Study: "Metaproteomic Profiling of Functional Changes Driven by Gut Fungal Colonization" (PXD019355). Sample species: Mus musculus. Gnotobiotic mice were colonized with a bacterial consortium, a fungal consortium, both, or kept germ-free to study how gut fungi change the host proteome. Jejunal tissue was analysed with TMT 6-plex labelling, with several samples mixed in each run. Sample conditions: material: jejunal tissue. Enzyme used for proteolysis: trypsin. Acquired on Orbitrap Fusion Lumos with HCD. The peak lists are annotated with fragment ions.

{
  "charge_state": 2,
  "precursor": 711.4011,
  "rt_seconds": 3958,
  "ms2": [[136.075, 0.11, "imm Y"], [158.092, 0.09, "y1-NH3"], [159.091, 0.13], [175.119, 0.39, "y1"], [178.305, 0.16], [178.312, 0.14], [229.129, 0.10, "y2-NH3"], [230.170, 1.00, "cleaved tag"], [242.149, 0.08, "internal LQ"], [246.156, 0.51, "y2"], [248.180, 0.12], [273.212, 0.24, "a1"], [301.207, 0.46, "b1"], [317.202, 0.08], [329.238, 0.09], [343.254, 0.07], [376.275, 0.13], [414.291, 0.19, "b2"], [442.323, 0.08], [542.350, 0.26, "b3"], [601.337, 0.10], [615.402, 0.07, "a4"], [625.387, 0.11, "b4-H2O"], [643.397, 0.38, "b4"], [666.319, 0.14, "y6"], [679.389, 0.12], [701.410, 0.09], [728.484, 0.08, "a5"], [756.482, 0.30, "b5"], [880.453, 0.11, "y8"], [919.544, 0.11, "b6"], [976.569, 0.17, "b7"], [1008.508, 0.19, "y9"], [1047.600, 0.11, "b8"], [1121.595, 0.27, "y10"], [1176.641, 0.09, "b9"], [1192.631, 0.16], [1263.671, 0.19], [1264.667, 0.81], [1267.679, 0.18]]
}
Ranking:
#1 [TMT6plex]-ALQTIYGAEAR: 99%
Error: -0.1 ppm; Intensity explained: 68%; Bond coverage: 10 of 10; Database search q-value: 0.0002; Source protein: Succinate dehydrogenase [ubiquinone] flavoprotein subunit, mitochondrial (Sdha, Q8K2B3); Protein positions: 575-585; Protein's organism: Mus musculus; Neutral mass: 1420.788 Da; Order not fixed by the main ion series: none